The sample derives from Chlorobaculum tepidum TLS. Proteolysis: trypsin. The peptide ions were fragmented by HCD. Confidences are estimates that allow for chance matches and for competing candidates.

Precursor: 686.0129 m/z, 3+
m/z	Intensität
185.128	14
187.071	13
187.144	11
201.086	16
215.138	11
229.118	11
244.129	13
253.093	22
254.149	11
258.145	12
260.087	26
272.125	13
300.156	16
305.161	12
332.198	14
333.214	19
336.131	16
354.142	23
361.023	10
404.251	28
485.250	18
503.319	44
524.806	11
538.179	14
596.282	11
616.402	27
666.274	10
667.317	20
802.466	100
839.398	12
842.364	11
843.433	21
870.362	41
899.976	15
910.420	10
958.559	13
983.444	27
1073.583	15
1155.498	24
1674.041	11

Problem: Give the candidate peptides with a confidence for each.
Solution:
1) SGDYDKGFIDGVDAIVASVK: 99%

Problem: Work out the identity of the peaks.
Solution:
ion	m/z
y3	333.214
y4	404.251
y5	503.319
y6	616.402
y8	802.466
y10	958.559
y11	1073.583
b3	260.087
b5	538.179
b6	666.274
b8	870.362
b9	983.444
b11	1155.498
a8	842.364
internal AI	185.128
internal DA	187.071
internal ID	229.118
internal DK	244.129
internal VAS	258.145
internal DGV	272.125
internal DAI	300.156

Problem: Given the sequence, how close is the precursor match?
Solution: Compared with the calculated m/z (686.0126), the error amounts to +0.4 ppm.

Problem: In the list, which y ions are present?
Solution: y3, y4, y5, y6, y8, y10 and y11.

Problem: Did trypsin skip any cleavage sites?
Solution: No cut occurred after K6, so the count is 1.

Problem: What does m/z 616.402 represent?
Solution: The annotation at m/z 616.402 is y6, which stands for the last 6 residues (IVASVK), charge 1+.